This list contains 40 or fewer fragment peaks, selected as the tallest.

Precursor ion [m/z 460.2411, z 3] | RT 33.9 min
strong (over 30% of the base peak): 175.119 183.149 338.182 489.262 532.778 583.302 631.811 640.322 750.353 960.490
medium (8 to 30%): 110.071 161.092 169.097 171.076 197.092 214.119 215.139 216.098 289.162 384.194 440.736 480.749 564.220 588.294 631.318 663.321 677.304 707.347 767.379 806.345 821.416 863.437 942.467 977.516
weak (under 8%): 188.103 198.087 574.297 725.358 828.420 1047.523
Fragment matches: y1 (175.12); internal NT-CO (188.10); b2-NH3 (197.09); internal NT-H2O (198.09); b2 (214.12); internal NT (216.10); y2 (338.18); y6²⁺ (384.19); y7²⁺ (440.74); y8-NH3²⁺ (480.75); y8²⁺ (489.26); y9²⁺ (532.78); y10-H2O²⁺ (574.30); y10²⁺ (583.30); y11-H2O²⁺ (631.32); y11-NH3²⁺ (631.81); y11²⁺ (640.32); y5-NH3 (663.32); y6-NH3 (750.35); y6 (767.38); y7-NH3 (863.44); y8-NH3 (960.49); y8 (977.52); y9-NH3 (1047.52)
Ranked matches:
1. VNTSPISGREYR (99%)
Modified residues: none; Formula: C58H95N19O20; Monoisotopic mass: 1377.7001 Da; Matched intensity: 79%; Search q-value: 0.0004; Protein match: Titin (Ttn, A2ASS6); Protein positions: 29595-29606; Taxon: Mus musculus; Order taken from the database: S7-E10

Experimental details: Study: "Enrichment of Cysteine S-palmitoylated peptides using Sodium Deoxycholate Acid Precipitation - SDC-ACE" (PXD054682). Organisms in this study: Acyrthosiphon pisum and Mus musculus. Recorded for this sample: material: tissue membrane protein fraction (pooled TMT mix of six tissues); tmt channels: kidney, heart, brain, liver, brown adipose tissue, white adipose tissue (2 replicates each), tissue mixture; extract: SDC-ACE enriched de-palmitoylated peptides; method: TMTpro labelling, high pH RP fractionation, Orbitrap Exploris 480, HCD; fraction: high pH fraction 05. The proteins underwent trypsin digestion. Peptides were fragmented with HCD.